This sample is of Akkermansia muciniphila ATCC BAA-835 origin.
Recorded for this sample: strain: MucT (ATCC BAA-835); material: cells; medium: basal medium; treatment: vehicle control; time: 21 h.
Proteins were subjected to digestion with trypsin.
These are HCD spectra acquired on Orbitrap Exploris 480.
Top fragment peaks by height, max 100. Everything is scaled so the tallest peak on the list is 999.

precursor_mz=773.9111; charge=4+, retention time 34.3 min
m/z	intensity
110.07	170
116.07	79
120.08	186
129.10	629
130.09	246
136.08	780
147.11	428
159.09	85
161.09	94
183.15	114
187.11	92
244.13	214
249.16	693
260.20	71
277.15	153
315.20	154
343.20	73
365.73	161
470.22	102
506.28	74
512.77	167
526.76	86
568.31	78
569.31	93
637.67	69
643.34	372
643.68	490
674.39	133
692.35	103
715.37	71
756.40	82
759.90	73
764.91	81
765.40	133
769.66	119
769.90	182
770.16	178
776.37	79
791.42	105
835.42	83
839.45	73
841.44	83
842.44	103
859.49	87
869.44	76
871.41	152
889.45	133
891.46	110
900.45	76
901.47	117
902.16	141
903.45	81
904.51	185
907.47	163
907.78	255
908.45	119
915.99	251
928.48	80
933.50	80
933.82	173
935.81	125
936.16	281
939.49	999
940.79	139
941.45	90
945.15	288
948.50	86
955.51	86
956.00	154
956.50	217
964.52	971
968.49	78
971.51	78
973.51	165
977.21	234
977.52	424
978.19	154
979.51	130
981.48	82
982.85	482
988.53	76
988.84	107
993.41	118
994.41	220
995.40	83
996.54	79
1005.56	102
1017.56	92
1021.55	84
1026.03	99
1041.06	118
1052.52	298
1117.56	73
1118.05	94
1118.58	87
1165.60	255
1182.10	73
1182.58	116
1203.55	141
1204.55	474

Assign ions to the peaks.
[(120.08, "imm(F)"), (129.10, "y1-H2O"), (130.09, "y1-NH3"), (136.08, "imm(Y)"), (147.11, "y1"), (249.16, "a2"), (260.20, "y2"), (277.15, "b2"), (365.73, "y6++"), (470.22, "b7++"), (526.76, "b8++"), (568.31, "y9++"), (643.34, "y16+++"), (643.68, "y16+++ isotope"), (769.66, "prec-NH3++++"), (769.90, "prec-NH3++++ isotope"), (770.16, "prec-NH3++++ 2nd isotope"), (859.49, "y7"), (869.44, "b21+++"), (901.47, "y22+++"), (907.47, "b22+++"), (915.99, "y15++"), (939.49, "y23+++"), (945.15, "b23+++"), (955.51, "y16-H2O++"), (956.00, "y16-NH3++"), (956.50, "y16-NH3++ isotope"), (964.52, "y16++"), (971.51, "y8-NH3"), (979.51, "b16++"), (982.85, "b24+++"), (988.53, "y8"), (1052.52, "b8"), (1117.56, "b18++"), (1118.58, "y9-NH3"), (1165.60, "b9"), (1182.10, "b19++")]

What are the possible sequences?
YINYNRDLLPPERLAEFEESRNLLK
Conf.: 99%

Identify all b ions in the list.
b2, b7, b8, b9, b16, b18, b19, b21, b22, b23 and b24.

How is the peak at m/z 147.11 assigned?
Peak at m/z 147.11, assigned y1: the last residue (K), charge 1+.

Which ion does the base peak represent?
Identity of m/z 939.49: y23+++ - the last 23 residues (NYNRDLLPPERLAEFEESRNLLK), charge 3+.

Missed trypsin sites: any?
Total missed: 3 (after R6, R13 and R21).